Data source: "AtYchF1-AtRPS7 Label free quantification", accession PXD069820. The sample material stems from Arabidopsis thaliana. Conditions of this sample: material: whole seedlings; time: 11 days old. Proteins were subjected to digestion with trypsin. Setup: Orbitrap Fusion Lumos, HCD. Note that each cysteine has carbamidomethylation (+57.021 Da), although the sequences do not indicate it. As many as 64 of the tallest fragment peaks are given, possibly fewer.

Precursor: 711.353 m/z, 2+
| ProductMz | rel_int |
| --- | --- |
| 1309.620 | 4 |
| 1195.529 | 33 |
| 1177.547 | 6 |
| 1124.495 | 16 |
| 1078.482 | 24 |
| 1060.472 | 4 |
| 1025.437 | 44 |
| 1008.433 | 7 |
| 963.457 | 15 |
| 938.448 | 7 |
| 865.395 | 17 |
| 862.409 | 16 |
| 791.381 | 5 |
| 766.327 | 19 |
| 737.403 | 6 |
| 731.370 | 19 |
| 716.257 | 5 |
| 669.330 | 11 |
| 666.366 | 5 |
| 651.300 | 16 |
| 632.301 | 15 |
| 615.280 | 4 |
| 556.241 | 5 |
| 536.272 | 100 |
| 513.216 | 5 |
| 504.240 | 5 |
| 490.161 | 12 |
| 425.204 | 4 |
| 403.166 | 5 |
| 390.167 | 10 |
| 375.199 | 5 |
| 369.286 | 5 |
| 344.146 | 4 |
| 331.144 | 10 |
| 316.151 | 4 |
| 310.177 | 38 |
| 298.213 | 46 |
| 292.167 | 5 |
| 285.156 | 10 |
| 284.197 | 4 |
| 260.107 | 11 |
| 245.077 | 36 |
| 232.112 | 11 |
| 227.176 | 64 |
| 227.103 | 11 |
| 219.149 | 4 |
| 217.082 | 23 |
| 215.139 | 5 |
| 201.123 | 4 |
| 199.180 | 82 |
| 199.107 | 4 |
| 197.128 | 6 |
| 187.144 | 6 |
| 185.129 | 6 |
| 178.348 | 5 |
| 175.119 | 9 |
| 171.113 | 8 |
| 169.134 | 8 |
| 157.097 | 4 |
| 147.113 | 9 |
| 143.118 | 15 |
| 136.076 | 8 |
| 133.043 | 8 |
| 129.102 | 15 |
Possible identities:
1. IIAVCVDDPEYK: 0.99
Modified residues: only the fixed ones
Chemical formula: C63H100N14O21S
Bonds covered: 9 of 11
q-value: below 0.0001
Observed mass: 1420.691 Da
Order not shown by the fragments: P9-E10
Fragment assignments:
- y1+, 147.113
- y2+, 310.177
- y4+, 536.272
- y5+, 651.300
- y6+, 766.327
- y7+, 865.395
- y8++, 513.216
- y9+, 1124.495
- y10+, 1195.529
- b2+, 227.176
- b3+, 298.213
- y1-H2O+, 129.102
- y2-H2O+, 292.167
- a2+, 199.180
- internal-AV-CO, 143.118
- internal-AV, 171.113
- internal-IA, 185.129
- internal-PE-CO, 199.107
- internal-PE, 227.103
- internal-VC-CO, 232.112
- internal-VC, 260.107
- internal-IAV, 284.197
- internal-AVC, 331.144
- internal-PEY, 390.167
- internal-CVDD, 490.161
- immonium C(cam), 133.043
- immonium Y, 136.076
Further peaks fit a co-eluting peptide: DEVDTMVQEAER, charge 2, m/z 711.32; its peaks: y1+ 175.119, b2+ 245.077, b3+ 344.146, y3+ 375.199, y4+ 504.240, y5+ 632.301, y6+ 731.370, y7+ 862.409, y8+ 963.457, y9+ 1078.482, y10+ 1177.547